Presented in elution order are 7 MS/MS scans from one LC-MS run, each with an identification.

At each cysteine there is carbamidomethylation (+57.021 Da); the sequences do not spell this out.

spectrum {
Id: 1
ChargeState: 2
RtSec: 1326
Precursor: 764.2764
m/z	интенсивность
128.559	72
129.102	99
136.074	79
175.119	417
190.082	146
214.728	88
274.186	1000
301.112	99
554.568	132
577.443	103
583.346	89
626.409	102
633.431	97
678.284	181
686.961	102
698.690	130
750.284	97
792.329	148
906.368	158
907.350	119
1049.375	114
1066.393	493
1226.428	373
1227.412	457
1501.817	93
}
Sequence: DGQCCNNCEDVR isolated at M+1 [0.99]
Backbone bonds with an ion: 7 of 11 | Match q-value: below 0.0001 | From protein: Endoplasmic reticulum-Golgi intermediate compartment protein 3 (MEDL_3341, A0A8S3PXU0) | Location: 157-168 | Species: Mytilus edulis | Measured neutral mass: 1526.538 Da (M+1 peak)
Explained peaks:
- y1, 175.12
- y2, 274.19
- b3, 301.11
- y5, 678.28
- y6, 792.33
- y7, 906.37
- y8-NH3, 1049.38
- y8, 1066.39
- y9, 1226.43

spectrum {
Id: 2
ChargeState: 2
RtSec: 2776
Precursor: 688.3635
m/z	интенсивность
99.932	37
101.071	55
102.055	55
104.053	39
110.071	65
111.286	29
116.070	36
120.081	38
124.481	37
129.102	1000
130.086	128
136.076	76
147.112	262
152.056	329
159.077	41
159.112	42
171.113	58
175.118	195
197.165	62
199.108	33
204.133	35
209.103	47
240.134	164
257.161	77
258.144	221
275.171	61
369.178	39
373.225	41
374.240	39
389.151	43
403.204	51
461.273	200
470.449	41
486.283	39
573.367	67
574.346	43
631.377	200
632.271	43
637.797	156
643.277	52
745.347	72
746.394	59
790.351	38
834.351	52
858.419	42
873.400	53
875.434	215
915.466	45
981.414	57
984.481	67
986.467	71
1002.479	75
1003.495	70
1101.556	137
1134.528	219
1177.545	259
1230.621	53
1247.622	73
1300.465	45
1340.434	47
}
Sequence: KLMQEN(deam)GISVQK [0.99]
Precursor mass error: -3.8 ppm | Backbone bonds with an ion: 11 of 11 | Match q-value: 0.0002 | From protein: Succinate--CoA ligase [GDP-forming] subunit beta, mitochondrial (MEDL_56265, A0A8S3UPA7) | Location: 42-53 | Species: Mytilus edulis | Measured neutral mass: 1374.712 Da
Explained peaks:
- imm. Q, 101.07
- imm. E, 102.06
- imm. M, 104.05
- y1-H2O, 129.10
- y1-NH3, 130.09
- y1, 147.11
- int. GI, 171.11
- y2-H2O, 257.16
- y2-NH3, 258.14
- y2, 275.17
- b3, 373.23
- y3, 374.24
- y4, 461.27
- y5, 574.35
- y6, 631.38
- b6, 745.35
- y7, 746.39
- y8-NH3, 858.42
- y8, 875.43
- b8, 915.47
- b9-H2O, 984.48
- y9-NH3, 986.47
- b9, 1002.48
- y9, 1003.50
- b10, 1101.56
- y10, 1134.53
- y11-NH3, 1230.62
- y11, 1247.62

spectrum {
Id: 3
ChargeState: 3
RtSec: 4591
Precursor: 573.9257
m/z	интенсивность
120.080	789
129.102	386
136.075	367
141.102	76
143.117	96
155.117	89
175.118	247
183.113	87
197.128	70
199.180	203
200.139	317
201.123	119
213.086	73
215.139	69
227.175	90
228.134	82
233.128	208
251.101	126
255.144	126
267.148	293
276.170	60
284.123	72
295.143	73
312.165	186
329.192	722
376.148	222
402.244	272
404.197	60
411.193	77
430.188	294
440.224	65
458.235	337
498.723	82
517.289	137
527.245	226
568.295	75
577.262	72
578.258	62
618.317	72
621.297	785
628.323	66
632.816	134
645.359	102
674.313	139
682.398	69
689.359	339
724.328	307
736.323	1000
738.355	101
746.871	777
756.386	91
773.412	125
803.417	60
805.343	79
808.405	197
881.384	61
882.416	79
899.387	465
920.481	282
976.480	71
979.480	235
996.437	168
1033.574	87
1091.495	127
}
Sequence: FFKN(deam)GEPYDYEGPR [0.90]
Precursor mass error: -1.4 ppm | Backbone bonds with an ion: 8 of 13 | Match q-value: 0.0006 | From protein: Protein disulfide-isomerase (MEDL_18638, A0A8S3RB33) | Location: 118-131 | Species: Mytilus edulis | Measured neutral mass: 1718.755 Da
Explained peaks:
- imm. F, 120.08
- imm. Y, 136.08
- y1, 175.12
- y2-NH3, 255.14
- a2, 267.15
- int. FK, 276.17
- int. GEP, 284.12
- b2, 295.14
- y3-NH3, 312.17
- y3, 329.19
- int. PYD, 376.15
- b7++, 411.19
- int. KN(deam)GE, 430.19
- y4-H2O, 440.22
- y4, 458.24
- y8++, 498.72
- b5-NH3, 578.26
- y5, 621.30
- b6, 724.33
- y6, 736.32
- y7-H2O, 881.38
- y7, 899.39
- y8, 996.44

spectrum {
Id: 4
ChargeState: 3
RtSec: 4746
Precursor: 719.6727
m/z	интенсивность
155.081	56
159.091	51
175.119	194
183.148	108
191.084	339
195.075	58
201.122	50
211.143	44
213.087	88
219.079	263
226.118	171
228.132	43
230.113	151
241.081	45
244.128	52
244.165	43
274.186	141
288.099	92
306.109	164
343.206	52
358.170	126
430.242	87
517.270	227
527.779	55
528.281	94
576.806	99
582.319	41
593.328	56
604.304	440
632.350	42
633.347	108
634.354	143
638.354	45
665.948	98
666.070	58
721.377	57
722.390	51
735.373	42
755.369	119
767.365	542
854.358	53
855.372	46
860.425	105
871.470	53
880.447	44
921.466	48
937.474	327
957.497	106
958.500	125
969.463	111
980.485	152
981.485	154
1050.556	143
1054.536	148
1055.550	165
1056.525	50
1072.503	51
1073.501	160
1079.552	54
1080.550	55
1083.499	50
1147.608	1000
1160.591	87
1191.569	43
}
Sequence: SMSMEEADKPLGIYSSSPAR isolated at M+1 [0.99]
Backbone bonds with an ion: 14 of 19 | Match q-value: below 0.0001 | From protein: NDRG1 (MEDL_17547, A0A8S3R4N5) | Location: 324-343 | Species: Mytilus edulis | Measured neutral mass: 2155.996 Da (M+1 peak)
Explained peaks:
- y1, 175.12
- int. PL-CO, 183.15
- a2, 191.08
- int. PL, 211.14
- b2, 219.08
- int. DK, 244.13
- b3-H2O, 288.10
- b3, 306.11
- y3, 343.21
- y4, 430.24
- y5, 517.27
- y6, 604.30
- y12++, 638.35
- y14-H2O++, 722.39
- y7, 767.37
- b16-NH3++, 855.37
- y16++, 860.43
- y8, 880.45
- y9, 937.47
- y18++, 969.46
- y10, 1050.56
- y11, 1147.61

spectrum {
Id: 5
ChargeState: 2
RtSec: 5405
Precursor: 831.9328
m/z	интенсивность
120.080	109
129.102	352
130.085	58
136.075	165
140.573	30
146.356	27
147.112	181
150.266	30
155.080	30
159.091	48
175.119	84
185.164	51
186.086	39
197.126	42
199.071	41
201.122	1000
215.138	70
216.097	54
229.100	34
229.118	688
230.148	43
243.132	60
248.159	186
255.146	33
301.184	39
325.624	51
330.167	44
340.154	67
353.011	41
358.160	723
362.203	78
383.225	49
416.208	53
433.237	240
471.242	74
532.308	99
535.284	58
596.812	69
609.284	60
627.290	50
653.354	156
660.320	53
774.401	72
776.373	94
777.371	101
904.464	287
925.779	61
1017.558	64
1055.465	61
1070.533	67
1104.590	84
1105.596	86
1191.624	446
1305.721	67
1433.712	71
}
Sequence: DLEISSLKDEVANTK isolated at M+1 [0.99]
Backbone bonds with an ion: 12 of 14 | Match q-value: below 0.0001 | From protein: GOLIM4 (MEDL_21314, A0A8S3RPS2) | Location: 135-149 | Species: Mytilus edulis | Measured neutral mass: 1661.851 Da (M+1 peak)
Explained peaks:
- y1-H2O, 129.10
- y1-NH3, 130.09
- y1, 147.11
- int. AN, 186.09
- a2, 201.12
- int. LE-CO, 215.14
- int. NT, 216.10
- b2, 229.12
- y2-H2O, 230.15
- int. LE, 243.13
- y2, 248.16
- a3, 330.17
- b3-H2O, 340.15
- b3, 358.16
- y3, 362.20
- y4-NH3, 416.21
- y4, 433.24
- b4, 471.24
- y5, 532.31
- b6-H2O, 627.29
- y7, 776.37
- y7 isotope, 777.37
- y8, 904.46
- y9, 1017.56
- y10, 1104.59
- y10 isotope, 1105.60
- y11, 1191.62

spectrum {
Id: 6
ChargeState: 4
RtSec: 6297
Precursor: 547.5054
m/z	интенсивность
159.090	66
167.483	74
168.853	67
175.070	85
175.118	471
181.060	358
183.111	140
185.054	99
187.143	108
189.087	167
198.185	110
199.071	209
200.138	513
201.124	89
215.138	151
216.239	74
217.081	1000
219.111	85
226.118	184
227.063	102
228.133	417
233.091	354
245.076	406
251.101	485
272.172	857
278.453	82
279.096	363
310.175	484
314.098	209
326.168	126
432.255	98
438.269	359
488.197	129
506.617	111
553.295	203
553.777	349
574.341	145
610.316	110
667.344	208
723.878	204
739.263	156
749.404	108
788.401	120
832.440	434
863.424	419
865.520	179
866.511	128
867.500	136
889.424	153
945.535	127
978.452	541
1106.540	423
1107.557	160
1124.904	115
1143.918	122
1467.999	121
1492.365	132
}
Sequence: YDEDSELNLKDYFDKYK isolated at M+2 [0.99]
Backbone bonds with an ion: 12 of 16 | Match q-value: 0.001 | From protein: C-type lectin domain-containing protein (MEDL_35885, A0A8S3SVR4) | Location: 93-109 | Species: Mytilus edulis | Measured neutral mass: 2185.992 Da (M+2 peak)
Explained peaks:
- a2, 251.10
- b2, 279.10
- y2, 310.18
- y3, 438.27
- y4, 553.30
- y8++, 553.78
- y9++, 610.32
- y10++, 667.34
- y11++, 723.88
- y12++, 788.40
- y6, 863.42
- y14++, 889.42
- y7, 978.45
- y8, 1106.54

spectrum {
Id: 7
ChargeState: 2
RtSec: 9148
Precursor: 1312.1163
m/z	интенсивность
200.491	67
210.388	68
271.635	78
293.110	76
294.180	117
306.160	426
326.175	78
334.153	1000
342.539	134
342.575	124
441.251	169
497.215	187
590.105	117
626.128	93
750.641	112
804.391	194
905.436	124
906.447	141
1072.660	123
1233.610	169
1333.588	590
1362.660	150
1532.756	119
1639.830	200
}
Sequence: FWYVDGTDYLEQVTTAYEFFK isolated at M+1 [0.90]
Backbone bonds with an ion: 8 of 20 | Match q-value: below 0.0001 | Measured neutral mass: 2622.218 Da (M+1 peak)
Explained peaks:
- int. YE, 293.11
- y2, 294.18
- a2, 306.16
- b2, 334.15
- y3, 441.25
- b3, 497.22
- y6, 804.39
- y7, 905.44
- y7 isotope, 906.45
- y10, 1233.61
- y11, 1362.66

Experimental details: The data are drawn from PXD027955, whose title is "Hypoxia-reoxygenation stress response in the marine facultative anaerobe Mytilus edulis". The sample comes from Mytilus edulis. Experimental condition: material: digestive gland mitochondria; extract: phosphoprotein enrichment; treatment: hypoxia-reoxygenation (10 min anoxia, 15 min reoxygenation). The peptides result from digestion with trypsin. MS instrument: Q Exactive.